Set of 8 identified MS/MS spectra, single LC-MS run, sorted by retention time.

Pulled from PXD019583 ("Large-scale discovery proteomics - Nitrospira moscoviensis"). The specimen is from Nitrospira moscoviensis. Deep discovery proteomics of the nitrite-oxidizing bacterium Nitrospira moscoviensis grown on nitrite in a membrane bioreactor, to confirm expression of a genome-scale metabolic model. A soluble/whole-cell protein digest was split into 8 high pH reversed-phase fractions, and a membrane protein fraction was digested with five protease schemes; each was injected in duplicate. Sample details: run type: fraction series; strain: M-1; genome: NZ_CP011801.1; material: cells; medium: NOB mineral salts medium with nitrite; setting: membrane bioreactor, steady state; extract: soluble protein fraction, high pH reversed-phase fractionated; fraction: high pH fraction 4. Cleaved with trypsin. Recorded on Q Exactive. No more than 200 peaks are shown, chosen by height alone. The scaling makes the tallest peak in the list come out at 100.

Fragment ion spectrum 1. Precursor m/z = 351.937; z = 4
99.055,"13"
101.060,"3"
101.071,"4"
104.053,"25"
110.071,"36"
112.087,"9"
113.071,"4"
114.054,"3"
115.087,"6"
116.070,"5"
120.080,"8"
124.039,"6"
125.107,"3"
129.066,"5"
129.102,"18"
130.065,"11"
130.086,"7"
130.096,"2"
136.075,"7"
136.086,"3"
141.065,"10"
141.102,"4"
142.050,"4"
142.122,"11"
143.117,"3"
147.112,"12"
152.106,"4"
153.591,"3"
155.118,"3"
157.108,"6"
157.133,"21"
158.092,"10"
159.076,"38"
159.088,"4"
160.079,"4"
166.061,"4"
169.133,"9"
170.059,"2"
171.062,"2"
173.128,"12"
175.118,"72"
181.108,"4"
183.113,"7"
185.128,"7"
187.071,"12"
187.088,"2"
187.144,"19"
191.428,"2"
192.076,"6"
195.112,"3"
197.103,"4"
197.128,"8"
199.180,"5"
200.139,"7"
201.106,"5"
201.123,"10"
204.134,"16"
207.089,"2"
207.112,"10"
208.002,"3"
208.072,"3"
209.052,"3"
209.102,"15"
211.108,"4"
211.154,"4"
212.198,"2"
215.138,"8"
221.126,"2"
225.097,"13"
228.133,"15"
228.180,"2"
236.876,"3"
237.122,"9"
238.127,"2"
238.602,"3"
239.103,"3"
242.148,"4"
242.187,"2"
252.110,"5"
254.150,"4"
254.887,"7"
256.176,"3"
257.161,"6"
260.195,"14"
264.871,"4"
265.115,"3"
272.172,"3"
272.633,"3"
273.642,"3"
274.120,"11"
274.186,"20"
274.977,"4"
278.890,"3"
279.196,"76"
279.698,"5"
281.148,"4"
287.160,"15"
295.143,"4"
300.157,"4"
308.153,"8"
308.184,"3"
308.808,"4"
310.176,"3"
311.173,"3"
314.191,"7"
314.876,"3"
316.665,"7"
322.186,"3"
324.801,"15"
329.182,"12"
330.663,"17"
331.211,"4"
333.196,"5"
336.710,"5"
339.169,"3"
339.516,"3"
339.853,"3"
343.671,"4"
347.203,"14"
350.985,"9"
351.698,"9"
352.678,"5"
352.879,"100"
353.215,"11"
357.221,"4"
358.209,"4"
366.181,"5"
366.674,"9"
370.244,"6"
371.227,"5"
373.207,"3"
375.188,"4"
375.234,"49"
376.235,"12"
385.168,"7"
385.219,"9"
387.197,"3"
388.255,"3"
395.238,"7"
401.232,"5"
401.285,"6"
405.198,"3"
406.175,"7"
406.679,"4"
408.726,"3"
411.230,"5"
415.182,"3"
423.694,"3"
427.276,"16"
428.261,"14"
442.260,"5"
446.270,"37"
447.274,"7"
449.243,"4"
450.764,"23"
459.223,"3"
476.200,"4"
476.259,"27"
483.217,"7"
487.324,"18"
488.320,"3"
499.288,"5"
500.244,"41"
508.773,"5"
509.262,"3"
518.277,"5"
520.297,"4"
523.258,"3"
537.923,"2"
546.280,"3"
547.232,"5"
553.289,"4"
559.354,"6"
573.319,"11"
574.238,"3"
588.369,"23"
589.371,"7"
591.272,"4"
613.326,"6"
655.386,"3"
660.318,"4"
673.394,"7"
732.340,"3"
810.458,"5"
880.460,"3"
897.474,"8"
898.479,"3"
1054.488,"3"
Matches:
  DALAHSHNLATVR (99%)
Cleavages seen: 10 of 12
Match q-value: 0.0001
Protein's organism: Nitrospira moscoviensis
Observed mass: 1403.719 Da
Annotated peaks:
H immonium 110.071
R-NH3 immonium 112.087
y1-H2O 157.108
y1-NH3 158.092
a2 159.076
a2 13C 160.079
y1 175.118
b2 187.071
y2-H2O 256.176
y2-NH3 257.161
y2 274.186
b3 300.157
int LAH 322.186
y3-H2O 357.221
y3-NH3 358.209
b7++ 366.674
y3 375.234
y3 13C 376.235
b8-NH3++ 415.182
b8++ 423.694
y4-H2O 428.261
y4 446.270
y4 13C 447.274
y8++ 449.243
int HSHN 476.200
y9-H2O++ 508.773
y9-NH3++ 509.262
y10++ 553.289
y5 559.354
y6-H2O 655.386
y6 673.394
b7 732.340
y7 810.458
y8-NH3 880.460

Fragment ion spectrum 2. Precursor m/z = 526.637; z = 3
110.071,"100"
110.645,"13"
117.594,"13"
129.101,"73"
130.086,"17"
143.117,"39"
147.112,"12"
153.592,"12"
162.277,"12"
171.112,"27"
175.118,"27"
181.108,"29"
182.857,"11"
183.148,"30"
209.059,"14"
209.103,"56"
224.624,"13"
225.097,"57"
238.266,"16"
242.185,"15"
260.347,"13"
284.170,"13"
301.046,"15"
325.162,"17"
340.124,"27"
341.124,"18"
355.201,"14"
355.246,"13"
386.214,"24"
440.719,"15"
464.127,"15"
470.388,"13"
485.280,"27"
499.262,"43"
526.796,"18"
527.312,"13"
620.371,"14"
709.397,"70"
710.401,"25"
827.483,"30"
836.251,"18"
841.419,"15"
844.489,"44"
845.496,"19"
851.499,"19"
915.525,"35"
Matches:
  VALKGPTTTPIGTGHK (90%)
Cleavages seen: 5 of 15
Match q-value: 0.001
Observed mass: 1576.889 Da
Annotated peaks:
H immonium 110.071
y1-H2O 129.101
y1-NH3 130.086
a2 143.117
y1 147.112
b2 171.112
y2 284.170
y7++ 355.201
y5 499.262
y7 709.397
y7 13C 710.401
b9-H2O 851.499

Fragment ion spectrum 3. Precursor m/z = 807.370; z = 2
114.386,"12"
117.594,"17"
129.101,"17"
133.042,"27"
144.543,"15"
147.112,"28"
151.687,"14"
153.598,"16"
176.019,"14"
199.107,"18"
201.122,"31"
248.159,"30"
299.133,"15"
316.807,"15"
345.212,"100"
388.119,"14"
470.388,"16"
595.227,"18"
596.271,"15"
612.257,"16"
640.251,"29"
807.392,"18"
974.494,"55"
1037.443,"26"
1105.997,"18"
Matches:
  DLC(+57.02)NHPSNVMTPTK (90%)
Cleavages seen: 5 of 13
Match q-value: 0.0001
Protein's organism: Nitrospira moscoviensis
Observed mass: 1612.725 Da
Annotated peaks:
y1-H2O 129.101
C(cam) immonium 133.042
y1 147.112
int TP 199.107
a2 201.122
y2 248.159
int PSN 299.133
y3 345.212
a5 612.257
b5 640.251
y9 974.494
b9 1037.443

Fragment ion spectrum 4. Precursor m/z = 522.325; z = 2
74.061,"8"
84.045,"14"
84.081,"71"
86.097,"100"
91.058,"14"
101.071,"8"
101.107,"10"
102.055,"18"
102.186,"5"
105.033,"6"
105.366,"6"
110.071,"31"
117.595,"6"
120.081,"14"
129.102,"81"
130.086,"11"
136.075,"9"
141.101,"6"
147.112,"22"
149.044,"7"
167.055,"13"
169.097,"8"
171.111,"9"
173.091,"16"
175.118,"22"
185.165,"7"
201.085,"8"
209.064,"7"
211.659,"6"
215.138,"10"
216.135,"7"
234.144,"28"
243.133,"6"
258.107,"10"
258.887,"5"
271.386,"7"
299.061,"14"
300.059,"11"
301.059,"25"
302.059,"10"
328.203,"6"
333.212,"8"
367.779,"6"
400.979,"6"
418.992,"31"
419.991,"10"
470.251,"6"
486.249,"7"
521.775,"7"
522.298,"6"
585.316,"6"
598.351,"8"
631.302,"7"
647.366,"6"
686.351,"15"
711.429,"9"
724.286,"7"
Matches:
  KGIADIIVSK (90%)
Cleavages seen: 4 of 9
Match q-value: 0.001
Protein's organism: Nitrospira moscoviensis
Observed mass: 1042.635 Da
Annotated peaks:
K-NH3 immonium 84.081
L/I immonium 86.097
a1 101.107
y1-H2O 129.102
y1-NH3 130.086
y1 147.112
b2-NH3 169.097
y2-H2O 216.135
y2 234.144
y3 333.212
b6 598.351
b7 711.429

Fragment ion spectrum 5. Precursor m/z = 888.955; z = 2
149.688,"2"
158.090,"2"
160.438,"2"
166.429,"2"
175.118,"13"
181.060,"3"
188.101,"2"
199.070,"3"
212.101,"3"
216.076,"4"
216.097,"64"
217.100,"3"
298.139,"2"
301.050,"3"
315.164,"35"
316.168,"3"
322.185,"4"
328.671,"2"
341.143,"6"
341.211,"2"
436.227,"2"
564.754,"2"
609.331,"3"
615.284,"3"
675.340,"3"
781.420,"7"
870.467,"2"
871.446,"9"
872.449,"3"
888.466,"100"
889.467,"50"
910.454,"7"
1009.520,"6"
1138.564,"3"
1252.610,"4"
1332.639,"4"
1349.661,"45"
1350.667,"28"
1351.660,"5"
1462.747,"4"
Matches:
  SQVLPNEVETATFVSR (99%)
Cleavages seen: 10 of 15
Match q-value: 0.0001
Protein's organism: Nitrospira moscoviensis
Observed mass: 1775.895 Da
Annotated peaks:
y1-NH3 158.090
y1 175.118
a2 188.101
b2-NH3 199.070
int PN 212.101
b2 216.097
b2 13C 217.100
b3-NH3 298.139
b3 315.164
b3 13C 316.168
int PNE 341.143
y5 609.331
y12++ 675.340
y7 781.420
y8 910.454
y9 1009.520
y10 1138.564
y11 1252.610
y12-NH3 1332.639
y12 1349.661
y12 13C 1350.667
y12 13C2 1351.660
y13 1462.747

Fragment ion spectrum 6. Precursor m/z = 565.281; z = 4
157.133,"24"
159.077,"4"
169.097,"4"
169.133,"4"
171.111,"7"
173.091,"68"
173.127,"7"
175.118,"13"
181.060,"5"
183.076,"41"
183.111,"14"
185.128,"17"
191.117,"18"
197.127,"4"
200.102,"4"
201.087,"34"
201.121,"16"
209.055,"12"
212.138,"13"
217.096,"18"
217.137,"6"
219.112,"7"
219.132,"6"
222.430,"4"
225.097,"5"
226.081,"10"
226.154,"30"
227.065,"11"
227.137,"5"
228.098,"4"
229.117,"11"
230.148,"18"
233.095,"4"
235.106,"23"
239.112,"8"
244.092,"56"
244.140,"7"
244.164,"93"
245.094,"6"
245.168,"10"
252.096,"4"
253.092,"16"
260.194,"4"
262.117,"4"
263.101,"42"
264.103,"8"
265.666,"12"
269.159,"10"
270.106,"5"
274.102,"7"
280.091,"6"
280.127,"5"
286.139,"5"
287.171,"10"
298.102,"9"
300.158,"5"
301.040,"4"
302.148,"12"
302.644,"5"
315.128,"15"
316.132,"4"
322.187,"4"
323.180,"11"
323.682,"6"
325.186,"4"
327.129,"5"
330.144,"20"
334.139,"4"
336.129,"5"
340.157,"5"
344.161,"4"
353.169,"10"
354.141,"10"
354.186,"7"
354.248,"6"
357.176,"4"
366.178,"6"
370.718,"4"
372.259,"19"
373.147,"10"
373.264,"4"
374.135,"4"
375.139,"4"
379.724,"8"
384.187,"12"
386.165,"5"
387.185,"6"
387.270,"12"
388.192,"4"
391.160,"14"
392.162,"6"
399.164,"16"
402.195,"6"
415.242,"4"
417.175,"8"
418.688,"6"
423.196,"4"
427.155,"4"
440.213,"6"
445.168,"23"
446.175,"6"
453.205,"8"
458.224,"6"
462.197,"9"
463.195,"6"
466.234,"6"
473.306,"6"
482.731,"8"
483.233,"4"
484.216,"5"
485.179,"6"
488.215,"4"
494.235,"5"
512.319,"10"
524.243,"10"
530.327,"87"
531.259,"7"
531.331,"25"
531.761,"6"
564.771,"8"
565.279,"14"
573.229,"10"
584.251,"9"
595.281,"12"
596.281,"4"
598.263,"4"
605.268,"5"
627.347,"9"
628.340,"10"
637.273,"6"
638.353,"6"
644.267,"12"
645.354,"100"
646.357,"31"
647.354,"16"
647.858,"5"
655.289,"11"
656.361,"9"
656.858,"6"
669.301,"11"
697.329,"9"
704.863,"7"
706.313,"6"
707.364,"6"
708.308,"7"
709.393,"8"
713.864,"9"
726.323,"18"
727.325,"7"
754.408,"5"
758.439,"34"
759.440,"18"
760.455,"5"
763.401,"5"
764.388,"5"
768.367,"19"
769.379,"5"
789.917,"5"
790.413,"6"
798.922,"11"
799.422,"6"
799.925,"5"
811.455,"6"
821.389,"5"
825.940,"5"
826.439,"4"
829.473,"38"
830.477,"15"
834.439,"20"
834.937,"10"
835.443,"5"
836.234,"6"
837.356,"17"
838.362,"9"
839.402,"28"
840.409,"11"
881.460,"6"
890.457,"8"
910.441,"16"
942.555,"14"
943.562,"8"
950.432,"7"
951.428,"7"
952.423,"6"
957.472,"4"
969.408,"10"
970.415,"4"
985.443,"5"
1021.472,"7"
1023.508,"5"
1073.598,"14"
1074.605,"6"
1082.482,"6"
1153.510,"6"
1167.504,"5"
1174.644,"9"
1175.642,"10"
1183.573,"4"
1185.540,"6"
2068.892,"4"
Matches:
  EAFDQAAVDHTMIALDGTKPK (99%)
Cleavages seen: 16 of 20
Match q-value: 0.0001
Protein's organism: Nitrospira moscoviensis
Observed mass: 2257.095 Da
Annotated peaks:
int IA-CO 157.133
int GT 159.077
int AV 171.111
a2 173.091
b2-H2O 183.076
int IA 185.128
int AF-CO 191.117
int QA 200.102
b2 201.087
int LD-CO 201.121
int TK-H2O 212.138
int AF 219.112
int DH-CO 225.097
y2-H2O 226.154
y2-NH3 227.137
int LD 229.117
int TK 230.148
int TM 233.095
int FD-CO 235.106
int HT 239.112
int DQ 244.092
y2 244.164
int DQ 13C 245.094
y2 13C 245.168
int DH 253.092
int FD 263.101
int FD 13C 264.103
y5++ 265.666
int GTK-H2O 269.159
int DGT 274.102
int AVD 286.139
int GTK 287.171
int DQA 315.128
int DQA 13C 316.132
y6++ 323.180
y6++ 13C 323.682
b3-H2O 330.144
int AFD 334.139
int DHT-H2O 336.129
int DHT 354.141
y3-H2O 354.248
int AAVD 357.176
y7-H2O++ 370.718
y3 372.259
y3 13C 373.264
y7++ 379.724
int DQAA 386.165
int LDGT 387.185
int FDQ 391.160
int FDQ 13C 392.162
int DGTK 402.195
y8++ 415.242
int AVDH 423.196
b4-H2O 445.168
b4-H2O 13C 446.175
int VDHT 453.205
int AFDQ 462.197
y4 473.306
int HTMI 483.233
int DHTM 485.179
y5-H2O 512.319
y5 530.327
y5 13C 531.331
precursor++++ 565.279
b5-H2O 573.229
b11-H2O++ 584.251
y6-H2O 627.347
b6-H2O 644.267
y6 645.354
y6 13C 646.357
y12++ 656.361
y12++ 13C 656.858
y13-H2O++ 704.863
b13-H2O++ 706.313
y13++ 713.864
y7 758.439
y7 13C 759.440
y14++ 763.401
y15-H2O++ 789.917
y15-NH3++ 790.413
y15++ 798.922
y15++ 13C 799.422
y15++ 13C2 799.925
y8 829.473
y8 13C 830.477
y16++ 834.439
y16++ 13C 834.937
y16++ 13C2 835.443
y9 942.555
y9 13C 943.562
y10 1073.598
y10 13C 1074.605
b11-H2O 1167.504
y11 1174.644
y11 13C 1175.642

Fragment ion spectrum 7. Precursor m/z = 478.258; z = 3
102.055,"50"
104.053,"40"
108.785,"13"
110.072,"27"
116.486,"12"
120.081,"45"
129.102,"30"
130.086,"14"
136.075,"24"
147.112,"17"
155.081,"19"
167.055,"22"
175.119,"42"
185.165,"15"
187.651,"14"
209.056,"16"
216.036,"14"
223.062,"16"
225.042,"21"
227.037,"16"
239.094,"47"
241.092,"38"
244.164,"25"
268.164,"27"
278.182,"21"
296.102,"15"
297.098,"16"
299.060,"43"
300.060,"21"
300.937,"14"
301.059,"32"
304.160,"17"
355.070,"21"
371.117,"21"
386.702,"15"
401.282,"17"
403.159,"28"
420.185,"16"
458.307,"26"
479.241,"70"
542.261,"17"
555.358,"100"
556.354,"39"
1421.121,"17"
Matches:
  QYQVMVEPGLLR (90%)
Cleavages seen: 5 of 11
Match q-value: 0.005
Protein's organism: Nitrospira moscoviensis
Observed mass: 1431.752 Da
Annotated peaks:
E immonium 102.055
M immonium 104.053
Y immonium 136.075
y1 175.119
int PGL 268.164
y5++ 278.182
y3 401.282
b3-NH3 403.159
b3 420.185
y4 458.307
y5 555.358

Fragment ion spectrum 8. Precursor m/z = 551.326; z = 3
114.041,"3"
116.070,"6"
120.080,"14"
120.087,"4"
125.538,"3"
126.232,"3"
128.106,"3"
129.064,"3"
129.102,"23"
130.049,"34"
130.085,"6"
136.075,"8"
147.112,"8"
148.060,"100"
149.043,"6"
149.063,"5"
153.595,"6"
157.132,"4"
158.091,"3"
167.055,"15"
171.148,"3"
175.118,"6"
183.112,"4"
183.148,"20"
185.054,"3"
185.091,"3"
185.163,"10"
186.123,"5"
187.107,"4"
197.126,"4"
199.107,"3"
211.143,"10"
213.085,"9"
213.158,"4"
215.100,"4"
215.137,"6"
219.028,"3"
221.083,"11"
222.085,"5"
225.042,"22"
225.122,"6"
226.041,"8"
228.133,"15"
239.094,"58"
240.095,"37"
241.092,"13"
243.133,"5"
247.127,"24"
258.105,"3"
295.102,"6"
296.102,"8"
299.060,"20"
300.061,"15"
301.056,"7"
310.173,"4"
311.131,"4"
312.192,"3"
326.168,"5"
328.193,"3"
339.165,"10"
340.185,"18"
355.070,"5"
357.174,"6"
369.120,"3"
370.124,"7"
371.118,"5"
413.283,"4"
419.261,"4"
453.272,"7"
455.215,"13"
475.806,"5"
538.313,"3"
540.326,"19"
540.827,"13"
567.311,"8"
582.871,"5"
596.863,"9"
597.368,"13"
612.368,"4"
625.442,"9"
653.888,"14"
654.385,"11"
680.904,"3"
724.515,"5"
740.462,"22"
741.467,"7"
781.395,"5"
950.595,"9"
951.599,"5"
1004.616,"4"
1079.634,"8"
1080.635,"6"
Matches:
  KKGVLVDPIELNVVE (99%)
Cleavages seen: 11 of 14
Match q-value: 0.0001
Protein's organism: Nitrospira moscoviensis
Observed mass: 1650.956 Da
Annotated peaks:
b2++ 129.102
y1-H2O 130.049
y1 148.060
y1 13C 149.063
y2 247.127
int DPI 326.168
int ELN-H2O 339.165
int PIE 340.185
int ELN 357.174
b4 413.283
b8++ 419.261
int PIEL 453.272
int DPIE 455.215
b9++ 475.806
b10++ 540.326
b10++ 13C 540.827
int PIELN 567.311
b11++ 596.863
b6 625.442
b12++ 653.888
b12++ 13C 654.385
b7 740.462
b7 13C 741.467
b9 950.595
b9 13C 951.599
b10 1079.634
b10 13C 1080.635